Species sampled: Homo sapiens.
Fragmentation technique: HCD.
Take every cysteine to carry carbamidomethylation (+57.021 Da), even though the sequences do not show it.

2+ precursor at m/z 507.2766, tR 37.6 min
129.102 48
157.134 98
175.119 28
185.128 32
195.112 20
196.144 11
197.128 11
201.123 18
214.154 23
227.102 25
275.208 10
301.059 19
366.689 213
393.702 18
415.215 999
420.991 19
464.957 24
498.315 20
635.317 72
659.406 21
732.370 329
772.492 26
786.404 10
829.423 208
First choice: ALPPEMVTR
Reliability: confident
Mass error: +1.1 ppm
Intensity explained: 89%
Protein match: MTOR-associated protein MEAK7 (MEAK7, Q6P9B6)
Location: 57-65
Order not fixed by the main ion series: A1-L2, E5-T8
Interpreted peaks: 175.119 (y1), 635.317 (y5), 732.370 (y6), 366.689 (y6++), 829.423 (y7), 415.215 (y7++), 185.128 (b2), 157.134 (a2), 195.112 (internal PP), 201.123 (internal VT), 227.102 (internal PE)